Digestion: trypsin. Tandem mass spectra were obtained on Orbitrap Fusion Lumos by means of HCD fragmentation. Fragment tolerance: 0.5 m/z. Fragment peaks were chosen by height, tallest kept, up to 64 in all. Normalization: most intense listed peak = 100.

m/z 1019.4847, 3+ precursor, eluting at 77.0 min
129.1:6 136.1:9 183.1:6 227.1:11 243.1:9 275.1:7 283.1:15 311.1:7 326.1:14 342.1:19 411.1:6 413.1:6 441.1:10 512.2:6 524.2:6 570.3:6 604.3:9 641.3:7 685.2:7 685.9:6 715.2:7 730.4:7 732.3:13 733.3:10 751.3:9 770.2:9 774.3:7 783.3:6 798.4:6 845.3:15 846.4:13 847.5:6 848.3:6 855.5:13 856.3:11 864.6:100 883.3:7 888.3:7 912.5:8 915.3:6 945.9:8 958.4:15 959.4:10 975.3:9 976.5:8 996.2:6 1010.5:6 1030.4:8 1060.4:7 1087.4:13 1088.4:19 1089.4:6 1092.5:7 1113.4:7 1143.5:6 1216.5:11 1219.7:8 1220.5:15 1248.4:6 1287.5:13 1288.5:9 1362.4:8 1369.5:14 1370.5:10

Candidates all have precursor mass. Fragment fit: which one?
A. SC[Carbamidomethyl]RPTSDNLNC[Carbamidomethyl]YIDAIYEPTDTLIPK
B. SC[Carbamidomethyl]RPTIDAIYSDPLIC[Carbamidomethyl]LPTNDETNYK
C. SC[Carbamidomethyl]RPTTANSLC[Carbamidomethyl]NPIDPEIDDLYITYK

Chosen: C (SC[Carbamidomethyl]RPTTANSLC[Carbamidomethyl]NPIDPEIDDLYITYK).

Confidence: very high
What each peak is:
129.1: y1-H2O
136.1: imm Y
411.1: y3
524.2: y4
730.4: b13^2
774.3: b7
783.3: y6-NH3
888.3: b8
915.3: y7
958.4: b9-NH3
959.4: b9-NH3 isotope
975.3: b9
1030.4: y8
1060.4: a10
1088.4: b10
1089.4: b10 isotope
1143.5: y9
1220.5: a11
1248.4: b11
1362.4: b12
1369.5: y11
1370.5: y11 isotope